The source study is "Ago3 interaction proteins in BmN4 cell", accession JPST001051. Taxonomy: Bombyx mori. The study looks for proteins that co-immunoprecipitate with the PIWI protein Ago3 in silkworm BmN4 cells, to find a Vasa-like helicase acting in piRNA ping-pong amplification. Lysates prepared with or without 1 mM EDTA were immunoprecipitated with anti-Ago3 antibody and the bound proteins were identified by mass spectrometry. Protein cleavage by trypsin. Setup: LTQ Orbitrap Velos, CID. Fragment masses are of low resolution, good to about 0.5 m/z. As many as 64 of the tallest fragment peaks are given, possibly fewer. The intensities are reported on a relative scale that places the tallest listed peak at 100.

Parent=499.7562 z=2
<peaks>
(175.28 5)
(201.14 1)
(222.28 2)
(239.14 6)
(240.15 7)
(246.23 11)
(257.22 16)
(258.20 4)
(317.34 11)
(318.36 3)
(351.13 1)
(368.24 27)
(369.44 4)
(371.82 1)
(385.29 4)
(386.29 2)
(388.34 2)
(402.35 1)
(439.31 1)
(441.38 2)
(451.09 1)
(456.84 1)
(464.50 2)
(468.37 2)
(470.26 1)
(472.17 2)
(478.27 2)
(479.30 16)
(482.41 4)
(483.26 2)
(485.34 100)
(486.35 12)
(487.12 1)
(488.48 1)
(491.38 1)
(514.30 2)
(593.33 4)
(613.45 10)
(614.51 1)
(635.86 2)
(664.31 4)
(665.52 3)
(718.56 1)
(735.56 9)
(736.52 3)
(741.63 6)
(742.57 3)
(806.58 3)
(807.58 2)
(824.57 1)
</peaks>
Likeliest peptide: EQQQPAAAR - high
Elemental formula: C40H67N15O15 | Intensity explained: 72% | Neutral mass: 997.498 Da | Order taken from the database: E1-Q2, P5-A6
Fragment matches:
<peaks>
(175.28 5) y1+
(201.14 1) n/a
(222.28 2) n/a
(239.14 6) n/a
(240.15 7) b2-H2O+
(246.23 11) y2+
(257.22 16) n/a
(258.20 4) b2+
(317.34 11) y3+
(318.36 3) n/a
(351.13 1) n/a
(368.24 27) b3-H2O+
(369.44 4) b3-H2O+ iso1
(371.82 1) n/a
(385.29 4) n/a
(386.29 2) b3+
(388.34 2) n/a
(402.35 1) n/a
(439.31 1) n/a
(441.38 2) n/a
(451.09 1) n/a
(456.84 1) n/a
(464.50 2) n/a
(468.37 2) y5-NH3+
(470.26 1) n/a
(472.17 2) n/a
(478.27 2) n/a
(479.30 16) n/a
(482.41 4) n/a
(483.26 2) n/a
(485.34 100) y5+
(486.35 12) y5+ iso1
(487.12 1) n/a
(488.48 1) n/a
(491.38 1) n/a
(514.30 2) n/a
(593.33 4) b5-H2O+
(613.45 10) y6+
(614.51 1) y6+ iso1
(635.86 2) n/a
(664.31 4) b6-H2O+
(665.52 3) n/a
(718.56 1) n/a
(735.56 9) b7-H2O+
(736.52 3) n/a
(741.63 6) y7+
(742.57 3) y7+ iso1
(806.58 3) b8-H2O+
(807.58 2) b8-H2O+ iso1
(824.57 1) n/a
</peaks>